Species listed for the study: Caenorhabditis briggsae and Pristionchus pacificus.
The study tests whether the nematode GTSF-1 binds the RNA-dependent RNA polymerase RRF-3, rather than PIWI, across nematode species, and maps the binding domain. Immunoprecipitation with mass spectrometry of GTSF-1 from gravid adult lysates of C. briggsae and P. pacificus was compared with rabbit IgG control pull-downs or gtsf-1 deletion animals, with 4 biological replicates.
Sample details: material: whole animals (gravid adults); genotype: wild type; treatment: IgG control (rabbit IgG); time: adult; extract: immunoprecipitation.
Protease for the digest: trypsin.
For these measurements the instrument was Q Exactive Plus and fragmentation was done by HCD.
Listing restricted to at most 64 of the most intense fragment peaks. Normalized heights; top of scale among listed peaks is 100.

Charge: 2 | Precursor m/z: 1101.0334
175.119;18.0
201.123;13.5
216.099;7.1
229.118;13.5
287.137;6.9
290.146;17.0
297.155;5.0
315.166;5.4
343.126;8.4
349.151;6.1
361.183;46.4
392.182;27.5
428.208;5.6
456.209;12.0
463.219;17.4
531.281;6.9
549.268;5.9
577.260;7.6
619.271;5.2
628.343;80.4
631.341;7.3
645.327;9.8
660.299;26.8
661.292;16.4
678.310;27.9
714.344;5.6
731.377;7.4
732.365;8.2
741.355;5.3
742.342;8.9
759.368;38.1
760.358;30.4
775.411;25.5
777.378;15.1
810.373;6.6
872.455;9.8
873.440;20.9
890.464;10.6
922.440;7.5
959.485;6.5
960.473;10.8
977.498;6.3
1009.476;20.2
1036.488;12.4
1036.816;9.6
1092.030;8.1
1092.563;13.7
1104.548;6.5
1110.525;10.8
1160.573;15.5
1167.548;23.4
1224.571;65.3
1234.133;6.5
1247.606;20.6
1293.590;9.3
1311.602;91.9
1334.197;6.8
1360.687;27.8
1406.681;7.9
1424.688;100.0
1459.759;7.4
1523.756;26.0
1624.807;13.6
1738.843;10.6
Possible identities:
1) DLYANTVLSGGTSM[Oxidation]FPGIADR - 80%
2) DLYANTVLSGGTSM[Oxidation]FPGLADR - 20%
The sequence fits with Ile and with Leu.
Measured neutral mass: 2200.052 Da
Fragment ions under the best match:
mz,ion
175.119,y1
201.123,a2
216.099,int. NT
229.118,b2
287.137,int. ANT
290.146,y2
297.155,int. NTV-H2O
315.166,int. NTV
349.151,int. YAN
361.183,y3
392.182,b3
463.219,b4
549.268,a5
577.260,b5
628.343,y6
660.299,b6-H2O
678.310,b6
759.368,b7-H2O
760.358,b7-NH3
775.411,y7
777.378,b7
872.455,b8-H2O
873.440,b8-NH3
890.464,b8
922.440,y8
959.485,b9-H2O
960.473,b9-NH3
977.498,b9
1009.476,y9
1092.030,p-H2O^2+
1110.525,y10
1160.573,y12-CH4SO
1167.548,y11
1224.571,y12
1247.606,y13-CH4SO
1293.590,y13-H2O
1311.602,y13
1360.687,y14-CH4SO
1406.681,y14-H2O
1424.688,y14
1459.759,y15-CH4SO
1523.756,y15
1624.807,y16
1738.843,y17